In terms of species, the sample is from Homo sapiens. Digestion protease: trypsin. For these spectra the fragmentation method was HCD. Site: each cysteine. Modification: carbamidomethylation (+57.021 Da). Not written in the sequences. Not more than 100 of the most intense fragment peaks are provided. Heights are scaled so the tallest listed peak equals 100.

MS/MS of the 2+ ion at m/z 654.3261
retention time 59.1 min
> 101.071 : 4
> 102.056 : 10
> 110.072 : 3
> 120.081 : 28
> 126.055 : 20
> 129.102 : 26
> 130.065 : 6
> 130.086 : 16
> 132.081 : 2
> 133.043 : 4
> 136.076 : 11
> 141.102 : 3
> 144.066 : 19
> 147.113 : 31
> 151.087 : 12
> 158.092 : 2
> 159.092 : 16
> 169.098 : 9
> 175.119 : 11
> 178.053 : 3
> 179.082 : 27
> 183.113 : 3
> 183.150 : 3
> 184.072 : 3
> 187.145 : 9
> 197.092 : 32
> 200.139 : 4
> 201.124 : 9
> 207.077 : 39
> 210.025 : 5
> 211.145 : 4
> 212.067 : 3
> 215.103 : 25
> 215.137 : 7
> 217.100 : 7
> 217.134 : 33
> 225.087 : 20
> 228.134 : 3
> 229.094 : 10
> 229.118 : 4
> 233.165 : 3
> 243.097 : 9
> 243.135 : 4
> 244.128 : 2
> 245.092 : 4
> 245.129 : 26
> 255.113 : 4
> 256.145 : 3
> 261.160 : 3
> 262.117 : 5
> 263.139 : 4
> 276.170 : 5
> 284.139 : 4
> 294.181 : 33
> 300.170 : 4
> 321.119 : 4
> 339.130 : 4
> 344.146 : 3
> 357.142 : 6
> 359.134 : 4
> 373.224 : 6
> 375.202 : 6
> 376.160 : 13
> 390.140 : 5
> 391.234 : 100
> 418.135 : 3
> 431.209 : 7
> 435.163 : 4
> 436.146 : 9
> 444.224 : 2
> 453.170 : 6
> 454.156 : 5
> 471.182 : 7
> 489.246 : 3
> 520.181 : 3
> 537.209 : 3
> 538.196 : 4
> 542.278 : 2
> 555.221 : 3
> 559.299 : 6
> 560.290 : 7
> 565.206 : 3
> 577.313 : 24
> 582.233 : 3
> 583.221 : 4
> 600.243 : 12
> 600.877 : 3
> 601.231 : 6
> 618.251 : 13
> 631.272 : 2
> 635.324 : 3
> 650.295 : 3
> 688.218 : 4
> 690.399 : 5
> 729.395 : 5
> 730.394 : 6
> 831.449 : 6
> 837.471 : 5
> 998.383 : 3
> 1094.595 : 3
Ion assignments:
y1 +K: 147.113
y2 +F: 294.181
y3 +P: 391.234
y4 +W: 577.313
y5 +L: 690.399
y6 +F: 837.471
b2 +[Acetyl]-EA: 243.097
b3 +N: 357.142
b4 +N: 471.182
b5 +F: 618.251
y1-H2O: 129.102
y1-NH3: 130.086
y2-H2O: 276.170
y3-H2O: 373.224
y4-H2O: 559.299
y4-NH3: 560.290
b2-H2O: 225.087
b3-H2O: 339.130
b4-H2O: 453.170
b4-NH3: 454.156
b5-H2O: 600.243
b5-NH3: 601.231
a1: 144.066
a2: 215.103
internal PF-CO: 217.134
internal NN: 229.094
internal FL-CO: 233.165
internal PF: 245.129
internal WP-CO: 256.145
internal FL: 261.160
internal NF: 262.117
internal WP: 284.139
internal LW: 300.170
internal NFL: 375.202
internal NNF: 376.160
internal WPF: 431.209
internal NNFL: 489.246
E immonium: 102.056
F immonium: 120.081
W immonium: 159.092
Best match: [Acetyl]-EANNFLWPFK (confident)
Modified residues: acetylation on the N-terminus; Theoretical neutral mass: 1306.6346 Da; Explained intensity: 61%; Protein match: Large ribosomal subunit protein uL30 (RPL7, P18124); Protein's organism: Homo sapiens